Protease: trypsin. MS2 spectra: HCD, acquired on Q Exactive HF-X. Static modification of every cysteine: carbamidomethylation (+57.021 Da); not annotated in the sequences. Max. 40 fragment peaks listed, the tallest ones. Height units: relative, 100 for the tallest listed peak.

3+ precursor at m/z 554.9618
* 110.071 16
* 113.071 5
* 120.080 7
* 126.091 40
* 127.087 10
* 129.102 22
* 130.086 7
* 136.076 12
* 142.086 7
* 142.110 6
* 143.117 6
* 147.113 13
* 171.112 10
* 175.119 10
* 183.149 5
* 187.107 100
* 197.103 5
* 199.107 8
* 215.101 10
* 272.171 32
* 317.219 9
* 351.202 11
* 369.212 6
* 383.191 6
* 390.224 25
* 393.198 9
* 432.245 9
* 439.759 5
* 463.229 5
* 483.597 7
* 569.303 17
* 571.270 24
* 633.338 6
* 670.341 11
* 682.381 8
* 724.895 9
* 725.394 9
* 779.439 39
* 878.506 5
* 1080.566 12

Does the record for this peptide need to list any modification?
Yes. Mods: acetylation on K5.

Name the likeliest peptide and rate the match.
DVPTK[+42.0106]SDVPLHDGLK, confident

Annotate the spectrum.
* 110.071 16 imm. H
* 113.071 5 n/a
* 120.080 7 n/a
* 126.091 40 imm. K(ac)-NH3
* 127.087 10 n/a
* 129.102 22 y1-H2O
* 130.086 7 y1-NH3
* 136.076 12 n/a
* 142.086 7 n/a
* 142.110 6 n/a
* 143.117 6 imm. K(ac)
* 147.113 13 y1
* 171.112 10 int. GL
* 175.119 10 n/a
* 183.149 5 n/a
* 187.107 100 a2
* 197.103 5 n/a
* 199.107 8 int. PT
* 215.101 10 b2
* 272.171 32 n/a
* 317.219 9 y3
* 351.202 11 int. PTK[+42.0106]-H2O
* 369.212 6 int. PTK[+42.0106]
* 383.191 6 n/a
* 390.224 25 y7^2
* 393.198 9 n/a
* 432.245 9 y4
* 439.759 5 y8^2
* 463.229 5 int. PLHD
* 483.597 7 y13^3
* 569.303 17 y5
* 571.270 24 int. PTK[+42.0106]SD
* 633.338 6 int. PLHDGL
* 670.341 11 b6
* 682.381 8 y6
* 724.895 9 y13^2
* 725.394 9 y13^2 isotope
* 779.439 39 y7
* 878.506 5 y8
* 1080.566 12 y10